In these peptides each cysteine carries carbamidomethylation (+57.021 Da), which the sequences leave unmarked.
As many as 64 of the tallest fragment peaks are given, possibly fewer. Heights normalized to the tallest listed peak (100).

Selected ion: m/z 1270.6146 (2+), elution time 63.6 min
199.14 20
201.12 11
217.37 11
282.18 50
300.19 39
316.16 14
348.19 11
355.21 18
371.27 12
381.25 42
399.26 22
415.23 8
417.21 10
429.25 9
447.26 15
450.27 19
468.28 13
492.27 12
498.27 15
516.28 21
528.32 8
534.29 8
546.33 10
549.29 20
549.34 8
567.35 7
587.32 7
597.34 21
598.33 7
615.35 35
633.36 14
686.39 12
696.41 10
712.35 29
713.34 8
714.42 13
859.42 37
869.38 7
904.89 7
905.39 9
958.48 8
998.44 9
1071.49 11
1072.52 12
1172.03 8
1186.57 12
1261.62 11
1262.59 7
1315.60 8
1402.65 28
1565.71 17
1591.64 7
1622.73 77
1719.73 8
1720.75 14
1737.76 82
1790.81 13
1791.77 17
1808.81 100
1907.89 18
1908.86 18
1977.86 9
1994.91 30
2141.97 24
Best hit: VVTVFSVADGYSENNVFYGHHAK, very strong
Mods: none; Chemical formula: C116H166N30O35; Calculated mass: 2539.2132 Da; Explained intensity: 77%; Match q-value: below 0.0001; Organism: Mus musculus
Fragment assignments: y16 = 1808.81, y15 = 1737.76, y14 = 1622.73, b3-H2O = 282.18, b4-H2O = 381.25, b3 = 300.19, y7 = 859.42, b6-H2O = 615.35, y18 = 1994.91, y6 = 712.35, y12 = 1402.65, y19 = 2141.97, b4 = 399.26, y5 = 549.29, b2 = 199.14, y17 = 1907.89, y3 = 355.21, y13 = 1565.71, y16-NH3 = 1791.77, internal VTVF = 447.26, b6 = 633.36, y15-NH3 = 1720.75, b7-H2O = 714.42, y10 = 1186.57, y9 = 1072.52, a4 = 371.27, y4 = 492.27, y19²⁺ = 1071.49, y2-NH3 = 201.12, internal TVF = 348.19, p-H2O²⁺ = 1261.62, b5 = 546.33, y16²⁺ isotope = 905.39, y18-NH3 = 1977.86, y15-H2O = 1719.73, y8 = 958.48, b5-H2O = 528.32, y11 = 1315.60, y16²⁺ = 904.89, y15²⁺ = 869.38

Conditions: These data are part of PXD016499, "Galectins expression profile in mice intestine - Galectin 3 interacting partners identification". organism=Mus musculus. Conditions of this sample: strain: C57BL/6; material: jejunum enterocytes. Proteins were cut into peptides with trypsin. Method used for fragmentation: HCD.